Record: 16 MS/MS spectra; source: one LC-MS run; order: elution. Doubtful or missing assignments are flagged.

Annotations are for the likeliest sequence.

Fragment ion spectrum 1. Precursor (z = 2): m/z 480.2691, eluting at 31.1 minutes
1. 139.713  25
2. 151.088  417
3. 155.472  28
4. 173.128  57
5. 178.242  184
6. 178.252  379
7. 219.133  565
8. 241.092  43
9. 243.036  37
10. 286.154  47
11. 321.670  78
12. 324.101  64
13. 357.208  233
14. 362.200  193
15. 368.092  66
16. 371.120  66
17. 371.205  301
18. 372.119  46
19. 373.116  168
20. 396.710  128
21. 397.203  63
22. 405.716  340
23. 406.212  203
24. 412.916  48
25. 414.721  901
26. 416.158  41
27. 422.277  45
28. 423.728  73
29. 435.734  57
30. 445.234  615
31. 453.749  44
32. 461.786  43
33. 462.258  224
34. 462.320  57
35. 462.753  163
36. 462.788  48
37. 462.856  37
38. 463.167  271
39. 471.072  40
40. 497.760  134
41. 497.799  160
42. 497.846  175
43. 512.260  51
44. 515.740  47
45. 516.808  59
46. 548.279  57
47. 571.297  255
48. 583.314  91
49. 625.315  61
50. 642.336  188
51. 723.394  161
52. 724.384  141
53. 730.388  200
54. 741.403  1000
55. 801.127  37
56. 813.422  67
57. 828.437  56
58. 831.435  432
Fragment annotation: 219.133 [y2 +SL], 583.314 [y6], 730.388 [y7 +F], 831.435 [y8 +T], 571.297 [b5], 286.154 [b5 2+], 642.336 [b6 +A], 321.670 [b6 2+], 741.403 [b7 +V], 371.205 [b7 2+], 828.437 [b8 +S], 414.721 [b8 2+], 813.422 [y8-H2O], 625.315 [b6-NH3], 723.394 [b7-H2O], 724.384 [b7-NH3], 362.200 [b7-H2O 2+], 405.716 [b8-H2O 2+], 406.212 [b8-NH3 2+]
Ranked matches:
1. KTFGHAVSL [99%]
Monoisotopic mass: 958.5236 Da | Intensity explained: 54%

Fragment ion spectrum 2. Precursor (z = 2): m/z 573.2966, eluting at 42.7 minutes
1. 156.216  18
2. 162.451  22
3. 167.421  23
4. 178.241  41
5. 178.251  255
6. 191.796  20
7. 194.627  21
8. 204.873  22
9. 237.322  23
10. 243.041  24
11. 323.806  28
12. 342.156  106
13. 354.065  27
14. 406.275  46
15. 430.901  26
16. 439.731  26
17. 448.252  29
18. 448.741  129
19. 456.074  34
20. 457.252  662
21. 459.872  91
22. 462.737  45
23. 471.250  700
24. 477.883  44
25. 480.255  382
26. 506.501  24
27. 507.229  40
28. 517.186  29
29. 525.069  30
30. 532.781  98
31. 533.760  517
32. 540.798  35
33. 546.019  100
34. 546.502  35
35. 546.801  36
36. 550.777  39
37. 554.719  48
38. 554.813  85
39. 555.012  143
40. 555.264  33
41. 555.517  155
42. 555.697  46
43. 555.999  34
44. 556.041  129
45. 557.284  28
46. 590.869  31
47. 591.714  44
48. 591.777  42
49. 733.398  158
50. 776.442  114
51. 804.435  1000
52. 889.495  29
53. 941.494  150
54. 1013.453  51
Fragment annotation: 342.156 [y2 +HW], 733.398 [b6], 804.435 [b7 +A], 941.494 [b8 +H], 471.250 [b8 2+], 462.737 [b8-NH3 2+], 776.442 [a7]
Ranked matches:
1. RIYSVNAHW [80%]
2. another sequence or form [20%]

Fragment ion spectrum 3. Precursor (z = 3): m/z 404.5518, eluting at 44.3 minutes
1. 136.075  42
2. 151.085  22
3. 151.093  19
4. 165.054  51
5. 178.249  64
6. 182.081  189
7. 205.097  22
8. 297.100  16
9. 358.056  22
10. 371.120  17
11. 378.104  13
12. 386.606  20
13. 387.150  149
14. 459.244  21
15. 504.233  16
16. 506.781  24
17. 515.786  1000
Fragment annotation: 182.081 [y1 +Y], 459.244 [b7 2+], 515.786 [b8 2+ +L], 506.781 [b8-H2O 2+], 136.075 [immonium Y]
Ranked matches:
1. KLQEDRFLY [90%]
Monoisotopic mass: 1210.6346 Da | Intensity explained: 75%

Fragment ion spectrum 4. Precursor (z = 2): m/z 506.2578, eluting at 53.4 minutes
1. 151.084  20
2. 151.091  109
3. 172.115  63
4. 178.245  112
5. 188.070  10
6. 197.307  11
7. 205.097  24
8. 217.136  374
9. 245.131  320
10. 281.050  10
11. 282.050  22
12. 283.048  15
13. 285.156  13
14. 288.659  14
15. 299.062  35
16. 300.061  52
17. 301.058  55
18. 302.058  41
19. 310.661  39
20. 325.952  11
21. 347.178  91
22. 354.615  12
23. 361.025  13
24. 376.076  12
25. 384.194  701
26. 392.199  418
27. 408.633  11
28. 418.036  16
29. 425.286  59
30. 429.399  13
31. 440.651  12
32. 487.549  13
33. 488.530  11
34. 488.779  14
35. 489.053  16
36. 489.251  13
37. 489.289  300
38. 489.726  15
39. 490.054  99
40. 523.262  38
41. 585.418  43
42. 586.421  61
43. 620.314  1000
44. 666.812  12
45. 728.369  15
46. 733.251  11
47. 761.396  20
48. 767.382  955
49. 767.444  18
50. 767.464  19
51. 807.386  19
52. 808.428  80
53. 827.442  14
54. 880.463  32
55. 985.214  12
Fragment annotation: 523.262 [y5], 620.314 [y6 +P], 310.661 [y6 2+], 767.382 [y7 +F], 384.194 [y7 2+], 880.463 [y8 +I], 245.131 [b2 +MI], 392.199 [b3 +F], 489.251 [b4 +P], 217.136 [a2]
Ranked matches:
1. MIFPGRAGY [99%]
Monoisotopic mass: 1010.5008 Da | Intensity explained: 70%

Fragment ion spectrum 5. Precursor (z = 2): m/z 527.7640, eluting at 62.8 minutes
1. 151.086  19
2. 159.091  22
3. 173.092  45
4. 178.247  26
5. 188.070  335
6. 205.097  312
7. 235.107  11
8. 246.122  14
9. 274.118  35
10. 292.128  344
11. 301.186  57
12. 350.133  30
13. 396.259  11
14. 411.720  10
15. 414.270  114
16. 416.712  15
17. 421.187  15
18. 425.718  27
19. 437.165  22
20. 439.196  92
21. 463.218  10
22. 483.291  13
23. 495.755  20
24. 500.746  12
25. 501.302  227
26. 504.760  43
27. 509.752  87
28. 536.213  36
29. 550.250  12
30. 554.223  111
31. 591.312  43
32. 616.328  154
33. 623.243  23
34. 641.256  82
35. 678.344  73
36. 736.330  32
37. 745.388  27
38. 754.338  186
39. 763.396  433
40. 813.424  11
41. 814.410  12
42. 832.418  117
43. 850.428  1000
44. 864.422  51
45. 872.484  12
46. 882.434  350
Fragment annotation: 205.097 [y1 +W], 292.128 [y2 +S], 439.196 [y3 +F], 554.223 [y4 +D], 641.256 [y5 +S], 754.338 [y6 +I], 882.434 [y7 +K], 173.092 [b2 +TA], 301.186 [b3 +K], 414.270 [b4 +I], 501.302 [b5 +S], 616.328 [b6 +D], 763.396 [b7 +F], 850.428 [b8 +S], 425.718 [b8 2+], 274.118 [y2-H2O], 421.187 [y3-H2O], 536.213 [y4-H2O], 623.243 [y5-H2O], 736.330 [y6-H2O], 864.422 [y7-H2O], 396.259 [b4-H2O], 483.291 [b5-H2O], 745.388 [b7-H2O], 832.418 [b8-H2O], 416.712 [b8-H2O 2+], 235.107 [internal FS], 350.133 [internal SDF], 437.165 [internal SDFS], 463.218 [internal ISDF], 159.091 [immonium W]
Ranked matches:
1. TAKISDFSW [99%]
Monoisotopic mass: 1053.5131 Da | Intensity explained: 85%

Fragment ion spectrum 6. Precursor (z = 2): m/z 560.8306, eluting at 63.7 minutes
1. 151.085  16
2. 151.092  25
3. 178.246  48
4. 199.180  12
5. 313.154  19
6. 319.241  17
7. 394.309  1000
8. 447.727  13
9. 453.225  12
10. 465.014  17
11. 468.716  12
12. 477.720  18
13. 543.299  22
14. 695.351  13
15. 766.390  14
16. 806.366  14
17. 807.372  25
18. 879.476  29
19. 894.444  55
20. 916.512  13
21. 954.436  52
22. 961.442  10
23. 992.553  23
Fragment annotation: 453.225 [y3 +MRF], 695.351 [y5 +IE], 766.390 [y6 +A], 879.476 [y7 +L], 992.553 [y8 +I]
Ranked matches:
1. KILAIEMRF [90%]
Monoisotopic mass: 1119.6474 Da | Intensity explained: 6%

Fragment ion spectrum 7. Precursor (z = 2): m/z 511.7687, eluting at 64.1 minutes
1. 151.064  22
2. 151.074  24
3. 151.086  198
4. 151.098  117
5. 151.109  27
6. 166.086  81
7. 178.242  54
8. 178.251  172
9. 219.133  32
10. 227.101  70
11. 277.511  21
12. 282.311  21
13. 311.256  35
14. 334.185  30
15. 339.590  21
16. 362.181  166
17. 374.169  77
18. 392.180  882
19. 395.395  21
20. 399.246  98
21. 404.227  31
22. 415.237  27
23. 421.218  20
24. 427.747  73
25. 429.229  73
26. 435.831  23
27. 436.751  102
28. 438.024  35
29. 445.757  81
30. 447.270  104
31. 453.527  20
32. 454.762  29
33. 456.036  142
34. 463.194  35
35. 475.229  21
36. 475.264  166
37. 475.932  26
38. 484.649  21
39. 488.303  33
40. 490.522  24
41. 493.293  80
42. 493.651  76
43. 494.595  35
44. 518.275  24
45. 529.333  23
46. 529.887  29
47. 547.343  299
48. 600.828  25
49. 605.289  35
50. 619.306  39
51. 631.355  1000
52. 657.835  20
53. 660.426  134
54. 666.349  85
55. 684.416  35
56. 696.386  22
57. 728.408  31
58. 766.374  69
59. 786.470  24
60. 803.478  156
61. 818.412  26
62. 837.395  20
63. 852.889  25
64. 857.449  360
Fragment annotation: 166.086 [y1 +F], 392.180 [y3 +PE], 619.306 [y6 +GGL], 766.374 [y7 +F], 404.227 [b3 +KQF], 518.275 [b5 +GG], 631.355 [b6 +L], 728.408 [b7 +P], 857.449 [b8 +E], 429.229 [b8 2+], 374.169 [y3-H2O], 227.101 [internal PE]
Ranked matches:
1. KQFGGLPEF [99%]
Monoisotopic mass: 1021.5233 Da | Intensity explained: 46%

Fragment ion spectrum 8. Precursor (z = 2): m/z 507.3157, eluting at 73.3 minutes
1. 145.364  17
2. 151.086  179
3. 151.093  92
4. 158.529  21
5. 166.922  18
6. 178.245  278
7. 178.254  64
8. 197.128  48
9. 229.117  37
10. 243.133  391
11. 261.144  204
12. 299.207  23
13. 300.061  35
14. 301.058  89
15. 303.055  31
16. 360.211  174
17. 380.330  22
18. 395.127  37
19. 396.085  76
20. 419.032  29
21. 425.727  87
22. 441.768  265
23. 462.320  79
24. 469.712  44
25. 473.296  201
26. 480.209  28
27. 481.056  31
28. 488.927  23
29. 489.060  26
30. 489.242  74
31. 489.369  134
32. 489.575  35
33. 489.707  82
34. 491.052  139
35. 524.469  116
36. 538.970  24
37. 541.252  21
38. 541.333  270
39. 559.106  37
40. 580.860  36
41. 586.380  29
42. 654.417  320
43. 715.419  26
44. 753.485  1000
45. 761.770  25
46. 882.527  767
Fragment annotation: 261.144 [y2 +EL], 360.211 [y3 +V], 473.296 [y4 +L], 586.380 [y5 +L], 715.419 [y6 +E], 299.207 [b3 +KAV], 541.333 [b5 +EL], 654.417 [b6 +L], 753.485 [b7 +V], 882.527 [b8 +E], 441.768 [b8 2+], 243.133 [y2-H2O], 229.117 [internal VE]
Ranked matches:
1. KAVELLVEL [99%]
Monoisotopic mass: 1012.6168 Da | Intensity explained: 64%

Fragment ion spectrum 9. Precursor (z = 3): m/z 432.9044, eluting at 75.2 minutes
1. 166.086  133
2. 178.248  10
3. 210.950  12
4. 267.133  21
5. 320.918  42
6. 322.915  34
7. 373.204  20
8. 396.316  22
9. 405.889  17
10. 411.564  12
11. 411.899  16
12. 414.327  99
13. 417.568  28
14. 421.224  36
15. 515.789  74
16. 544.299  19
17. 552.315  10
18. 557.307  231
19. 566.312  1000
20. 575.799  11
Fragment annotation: 166.086 [y1 +F], 267.133 [y2 +T], 515.789 [b8 2+], 566.312 [b9 2+ +T], 373.204 [y6-H2O 2+], 575.799 [y9-H2O 2+], 557.307 [b9-H2O 2+]
Ranked matches:
1. KLYELHVFTF [60%]
2. another sequence or form [40%]

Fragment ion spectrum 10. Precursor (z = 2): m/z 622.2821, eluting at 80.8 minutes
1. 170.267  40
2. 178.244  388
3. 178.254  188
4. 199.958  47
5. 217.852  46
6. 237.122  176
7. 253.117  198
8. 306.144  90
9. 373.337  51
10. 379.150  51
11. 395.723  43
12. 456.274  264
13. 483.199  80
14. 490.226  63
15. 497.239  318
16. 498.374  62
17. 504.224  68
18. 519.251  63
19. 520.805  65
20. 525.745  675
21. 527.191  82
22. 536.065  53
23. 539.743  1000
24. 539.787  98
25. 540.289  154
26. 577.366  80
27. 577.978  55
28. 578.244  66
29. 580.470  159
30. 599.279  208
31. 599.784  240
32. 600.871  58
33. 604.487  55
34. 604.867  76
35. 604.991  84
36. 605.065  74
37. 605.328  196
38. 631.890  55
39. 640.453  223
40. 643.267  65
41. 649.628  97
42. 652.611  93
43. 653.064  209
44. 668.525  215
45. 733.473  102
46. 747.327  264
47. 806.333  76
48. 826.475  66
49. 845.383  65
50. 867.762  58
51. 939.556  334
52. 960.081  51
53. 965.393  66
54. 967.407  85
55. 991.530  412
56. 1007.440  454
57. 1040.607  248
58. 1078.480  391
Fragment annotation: 237.122 [y2 +AF], 497.239 [y4 +PY], 967.407 [y7 +M(ox)HW], 747.327 [b5], 1007.440 [b7 +PY], 504.224 [b7 2+], 1078.480 [b8 +A], 539.743 [b8 2+]
Ranked matches:
1. YLM(ox)HWPYAF [85%]
2. another sequence or form [15%]
Monoisotopic mass: 1242.5532 Da | Intensity explained: 30%

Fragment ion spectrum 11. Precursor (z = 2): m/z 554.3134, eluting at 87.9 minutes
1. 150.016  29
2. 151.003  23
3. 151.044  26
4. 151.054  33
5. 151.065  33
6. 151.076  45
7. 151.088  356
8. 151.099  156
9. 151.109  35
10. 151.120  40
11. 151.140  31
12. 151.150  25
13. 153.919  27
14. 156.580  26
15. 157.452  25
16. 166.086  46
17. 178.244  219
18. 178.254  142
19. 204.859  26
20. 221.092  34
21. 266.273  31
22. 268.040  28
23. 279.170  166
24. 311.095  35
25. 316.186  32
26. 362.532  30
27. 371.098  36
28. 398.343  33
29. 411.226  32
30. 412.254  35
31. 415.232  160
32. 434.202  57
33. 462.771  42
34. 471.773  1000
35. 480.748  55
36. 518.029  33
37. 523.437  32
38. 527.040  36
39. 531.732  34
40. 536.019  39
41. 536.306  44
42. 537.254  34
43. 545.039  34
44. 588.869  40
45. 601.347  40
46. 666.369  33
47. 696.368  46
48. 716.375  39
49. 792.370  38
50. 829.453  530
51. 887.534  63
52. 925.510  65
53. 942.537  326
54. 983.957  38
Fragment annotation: 166.086 [y1 +F], 279.170 [y2 +L], 601.347 [b5], 716.375 [b6 +D], 829.453 [b7 +I], 415.232 [b7 2+], 942.537 [b8 +L], 471.773 [b8 2+], 925.510 [b8-NH3], 462.771 [b8-H2O 2+]
Ranked matches:
1. RTFPVDILF [98%]
Monoisotopic mass: 1106.6124 Da | Intensity explained: 51%

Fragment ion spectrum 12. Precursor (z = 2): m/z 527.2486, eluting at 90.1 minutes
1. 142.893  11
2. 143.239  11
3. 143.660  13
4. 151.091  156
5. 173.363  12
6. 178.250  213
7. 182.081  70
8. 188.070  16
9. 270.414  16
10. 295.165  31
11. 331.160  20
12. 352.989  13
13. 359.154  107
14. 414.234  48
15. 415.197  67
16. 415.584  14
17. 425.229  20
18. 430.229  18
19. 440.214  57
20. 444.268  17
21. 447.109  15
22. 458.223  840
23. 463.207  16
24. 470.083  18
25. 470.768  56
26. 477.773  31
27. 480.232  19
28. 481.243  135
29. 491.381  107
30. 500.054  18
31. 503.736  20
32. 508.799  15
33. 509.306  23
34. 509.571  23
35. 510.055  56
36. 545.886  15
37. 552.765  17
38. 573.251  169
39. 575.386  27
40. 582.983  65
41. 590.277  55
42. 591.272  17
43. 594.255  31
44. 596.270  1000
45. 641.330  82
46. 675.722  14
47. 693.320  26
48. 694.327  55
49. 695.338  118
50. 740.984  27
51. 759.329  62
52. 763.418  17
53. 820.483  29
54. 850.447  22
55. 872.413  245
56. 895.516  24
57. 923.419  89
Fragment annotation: 182.081 [y1 +Y], 295.165 [y2 +L], 481.243 [y3 +W], 596.270 [y4 +D], 695.338 [y5 +V], 359.154 [b4], 458.223 [b5 +V], 573.251 [b6 +D], 759.329 [b7 +W], 872.413 [b8 +L], 440.214 [b5-H2O], 331.160 [a4], 430.229 [a5], 415.197 [internal DWL]
Ranked matches:
1. GSDVVDWLY [99%]
Monoisotopic mass: 1052.4815 Da | Intensity explained: 65%

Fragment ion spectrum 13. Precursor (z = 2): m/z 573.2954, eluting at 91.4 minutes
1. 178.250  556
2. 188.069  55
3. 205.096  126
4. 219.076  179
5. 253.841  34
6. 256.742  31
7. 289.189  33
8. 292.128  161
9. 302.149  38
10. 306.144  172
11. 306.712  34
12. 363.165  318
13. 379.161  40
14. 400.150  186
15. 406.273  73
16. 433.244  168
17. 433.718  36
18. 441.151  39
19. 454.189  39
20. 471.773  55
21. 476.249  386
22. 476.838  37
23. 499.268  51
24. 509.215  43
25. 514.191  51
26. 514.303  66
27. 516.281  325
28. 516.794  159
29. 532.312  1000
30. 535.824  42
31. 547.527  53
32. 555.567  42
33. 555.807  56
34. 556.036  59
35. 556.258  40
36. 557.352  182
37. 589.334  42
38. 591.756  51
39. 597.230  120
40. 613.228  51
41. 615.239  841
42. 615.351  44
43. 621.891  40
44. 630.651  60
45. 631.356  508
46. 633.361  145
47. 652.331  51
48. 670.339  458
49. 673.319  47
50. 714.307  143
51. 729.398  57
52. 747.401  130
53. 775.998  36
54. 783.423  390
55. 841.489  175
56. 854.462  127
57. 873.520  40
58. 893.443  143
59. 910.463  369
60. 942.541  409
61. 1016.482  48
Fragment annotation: 205.096 [y1 +W], 292.128 [y2 +S], 363.165 [y3 +A], 476.249 [y4 +L], 589.334 [y5 +L], 670.339 [b7], 783.423 [b8 +L], 854.462 [b9 +A], 652.331 [b7-H2O]
Ranked matches:
1. TSAPEALLASW [99%]
Monoisotopic mass: 1144.5764 Da | Intensity explained: 22%
Likely interfering peptide: RVFDLPLTW/2 at m/z 573.82, with 306.144 [y2], 516.281 [y4], 631.356 [b5], 841.489 [b7], 942.541 [b8]

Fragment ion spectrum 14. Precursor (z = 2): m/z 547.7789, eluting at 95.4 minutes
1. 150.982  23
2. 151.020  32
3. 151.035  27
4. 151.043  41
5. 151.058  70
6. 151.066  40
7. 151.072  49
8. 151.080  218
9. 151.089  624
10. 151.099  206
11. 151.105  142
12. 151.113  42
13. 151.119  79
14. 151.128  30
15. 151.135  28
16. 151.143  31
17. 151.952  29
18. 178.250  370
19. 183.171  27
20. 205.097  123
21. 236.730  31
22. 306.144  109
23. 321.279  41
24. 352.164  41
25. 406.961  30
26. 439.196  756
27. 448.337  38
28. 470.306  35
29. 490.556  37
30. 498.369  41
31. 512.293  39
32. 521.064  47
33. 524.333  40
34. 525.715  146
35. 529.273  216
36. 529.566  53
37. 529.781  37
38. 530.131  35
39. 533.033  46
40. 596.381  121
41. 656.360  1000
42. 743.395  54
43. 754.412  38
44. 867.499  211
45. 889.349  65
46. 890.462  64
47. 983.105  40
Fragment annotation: 205.097 [y1 +W], 352.164 [y2 +F], 439.196 [y3 +S], 656.360 [b6], 743.395 [b7 +S], 890.462 [b8 +F]
Ranked matches:
1. TALQEISFW [90%]
Monoisotopic mass: 1093.5444 Da | Intensity explained: 36%

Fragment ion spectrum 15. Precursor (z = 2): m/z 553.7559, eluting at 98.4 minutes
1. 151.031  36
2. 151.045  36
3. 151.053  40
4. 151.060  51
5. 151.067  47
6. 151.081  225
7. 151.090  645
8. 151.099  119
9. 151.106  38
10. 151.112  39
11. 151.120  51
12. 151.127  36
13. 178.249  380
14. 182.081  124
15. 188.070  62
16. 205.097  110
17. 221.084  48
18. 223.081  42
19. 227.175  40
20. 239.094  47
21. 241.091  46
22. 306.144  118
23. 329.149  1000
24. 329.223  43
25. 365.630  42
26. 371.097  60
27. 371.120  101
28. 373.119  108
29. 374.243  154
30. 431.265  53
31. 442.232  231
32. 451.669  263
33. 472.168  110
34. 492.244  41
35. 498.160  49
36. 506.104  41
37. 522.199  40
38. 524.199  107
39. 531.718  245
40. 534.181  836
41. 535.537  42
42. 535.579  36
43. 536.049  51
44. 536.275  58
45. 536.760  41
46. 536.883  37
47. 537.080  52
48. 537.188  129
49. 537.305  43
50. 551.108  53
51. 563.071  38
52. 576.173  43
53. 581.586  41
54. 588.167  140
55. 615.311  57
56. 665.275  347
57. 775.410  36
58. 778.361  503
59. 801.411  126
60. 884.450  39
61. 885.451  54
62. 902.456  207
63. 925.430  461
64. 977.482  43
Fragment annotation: 182.081 [y1 +Y], 329.149 [y2 +F], 442.232 [y3 +L], 665.275 [b6], 778.361 [b7 +L], 925.430 [b8 +F], 537.305 [y4-H2O], 371.120 [b4-H2O], 534.181 [b5-H2O], 227.175 [internal LL], 374.243 [internal LLF]
Ranked matches:
1. DSEGYLLFY [98%]
Monoisotopic mass: 1105.4968 Da | Intensity explained: 45%

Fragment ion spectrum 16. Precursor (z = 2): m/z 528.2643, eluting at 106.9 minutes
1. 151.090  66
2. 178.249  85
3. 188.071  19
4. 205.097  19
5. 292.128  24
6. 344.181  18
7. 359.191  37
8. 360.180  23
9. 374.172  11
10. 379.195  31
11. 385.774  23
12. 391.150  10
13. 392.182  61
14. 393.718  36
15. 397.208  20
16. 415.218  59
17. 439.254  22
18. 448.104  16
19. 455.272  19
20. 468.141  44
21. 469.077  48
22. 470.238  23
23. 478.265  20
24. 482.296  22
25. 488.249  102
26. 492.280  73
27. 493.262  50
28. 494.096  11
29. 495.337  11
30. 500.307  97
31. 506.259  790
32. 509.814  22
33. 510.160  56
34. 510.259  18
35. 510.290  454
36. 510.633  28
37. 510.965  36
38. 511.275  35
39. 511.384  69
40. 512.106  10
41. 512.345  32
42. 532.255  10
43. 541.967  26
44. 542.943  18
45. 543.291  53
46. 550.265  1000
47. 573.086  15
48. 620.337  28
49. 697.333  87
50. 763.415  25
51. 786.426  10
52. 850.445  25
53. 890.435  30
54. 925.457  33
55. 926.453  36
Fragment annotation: 550.265 [y4], 697.333 [y5 +F], 359.191 [b4], 506.259 [b5 +F], 890.435 [b8 +PWT], 532.255 [y4-H2O], 488.249 [b5-H2O], 478.265 [a5]
Ranked matches:
1. SSLAFPWTF [90%]
Monoisotopic mass: 1054.5124 Da | Intensity explained: 51%

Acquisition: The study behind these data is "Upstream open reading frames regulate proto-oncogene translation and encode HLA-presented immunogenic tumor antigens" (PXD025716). Biological source: Homo sapiens. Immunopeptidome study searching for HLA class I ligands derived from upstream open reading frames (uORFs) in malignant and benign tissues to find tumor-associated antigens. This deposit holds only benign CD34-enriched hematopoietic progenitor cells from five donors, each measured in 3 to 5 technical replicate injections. Recorded for this sample: material: CD34-enriched hematopoietic progenitor cells from mobilized blood; clinical group: benign (no hematological malignancy); extract: HLA class I peptides (W6/32 immunoaffinity); method: nano-LC-MS/MS, Orbitrap Fusion Lumos, CID, positive. The experiment did not involve protease digestion of the sample. Ion dissociation was performed by CID.